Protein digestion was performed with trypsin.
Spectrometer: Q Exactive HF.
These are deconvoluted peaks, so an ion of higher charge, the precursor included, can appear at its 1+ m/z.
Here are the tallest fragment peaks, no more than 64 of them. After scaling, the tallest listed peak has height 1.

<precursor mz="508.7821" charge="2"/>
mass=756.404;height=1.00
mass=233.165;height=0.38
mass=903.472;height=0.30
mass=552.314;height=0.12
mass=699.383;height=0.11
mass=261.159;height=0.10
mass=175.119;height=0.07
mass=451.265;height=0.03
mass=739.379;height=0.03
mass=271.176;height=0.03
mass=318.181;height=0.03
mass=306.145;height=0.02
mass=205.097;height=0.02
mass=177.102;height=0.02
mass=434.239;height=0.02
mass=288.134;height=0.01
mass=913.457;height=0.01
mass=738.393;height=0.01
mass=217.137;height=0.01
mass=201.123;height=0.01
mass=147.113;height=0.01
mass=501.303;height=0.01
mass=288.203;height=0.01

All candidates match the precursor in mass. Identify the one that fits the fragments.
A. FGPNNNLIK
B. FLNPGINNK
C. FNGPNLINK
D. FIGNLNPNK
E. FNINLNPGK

D
Number of matched b and y ions: 2 for A, 3 for B, 3 for C, 5 for D and 1 for E.

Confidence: probable, 85%
Annotation: 147.113 is y1, 699.383 is y6, 261.159 is b2, 318.181 is b3, 756.404 is b7, 738.393 is b7-H2O, 739.379 is b7-NH3, 233.165 is a2